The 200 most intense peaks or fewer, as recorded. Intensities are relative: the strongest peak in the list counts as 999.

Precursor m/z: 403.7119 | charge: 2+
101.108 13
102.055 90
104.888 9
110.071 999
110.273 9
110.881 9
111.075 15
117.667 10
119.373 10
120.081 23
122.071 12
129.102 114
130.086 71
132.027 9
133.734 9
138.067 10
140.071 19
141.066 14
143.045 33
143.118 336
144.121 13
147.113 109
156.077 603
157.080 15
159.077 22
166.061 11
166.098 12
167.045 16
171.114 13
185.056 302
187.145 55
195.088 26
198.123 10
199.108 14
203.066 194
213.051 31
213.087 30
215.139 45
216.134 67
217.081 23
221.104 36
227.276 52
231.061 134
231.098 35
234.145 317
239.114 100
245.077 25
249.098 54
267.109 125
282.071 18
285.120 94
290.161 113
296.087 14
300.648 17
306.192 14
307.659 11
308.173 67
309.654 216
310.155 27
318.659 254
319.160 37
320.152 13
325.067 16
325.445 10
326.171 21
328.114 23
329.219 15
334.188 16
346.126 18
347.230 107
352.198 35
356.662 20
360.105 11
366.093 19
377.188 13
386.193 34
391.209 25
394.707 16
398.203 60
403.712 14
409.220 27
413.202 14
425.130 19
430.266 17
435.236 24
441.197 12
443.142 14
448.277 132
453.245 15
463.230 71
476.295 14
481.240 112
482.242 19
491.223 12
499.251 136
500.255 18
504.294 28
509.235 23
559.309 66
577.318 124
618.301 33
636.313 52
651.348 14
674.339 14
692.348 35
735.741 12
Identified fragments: 102.055 (Imm-E) | 110.071 (Imm-H) | 111.075 (Imm-H iso1) | 138.067 (y1-H2O) | 143.118 (a2) | 144.121 (a2 iso1) | 156.077 (y1) | 157.080 (y1 iso1) | 171.114 (b2) | 187.145 (internal TL-CO) | 215.139 (internal TL) | 221.104 (internal HT-H2O) | 239.114 (internal HT) | 267.109 (y2-H2O) | 285.120 (y2) | 290.161 (b3-H2O) | 308.173 (b3) | 309.654 (y5-H2O++) | 310.155 (y5-H2O++ iso1) | 318.659 (y5++) | 319.160 (y5++ iso1) | 334.188 (internal IHT-H2O) | 352.198 (internal IHT) | 391.209 (b4-H2O) | 394.707 (p-H2O++) | 398.203 (y3) | 403.712 (p++) | 409.220 (b4) | 481.240 (y4-H2O) | 482.242 (y4-H2O iso1) | 499.251 (y4) | 500.255 (y4 iso1) | 504.294 (b5-H2O) | 618.301 (y5-H2O) | 636.313 (y5) | 651.348 (b6)
Best candidate: GIHTLEH
P(correct): 95%
Lower-ranked matches: -
Elemental formula: C35H55N11O11; Theoretical neutral mass: 805.4083 Da; Mass error: +1.2 ppm; Share of listed intensity explained: 57%; Backbone bonds with an ion: 5 of 6; Cleavage: one end was not made by the enzyme; Residues whose order the peaks leave open: G1-I2

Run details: The digest was prepared with trypsin. Ions fragmented via HCD.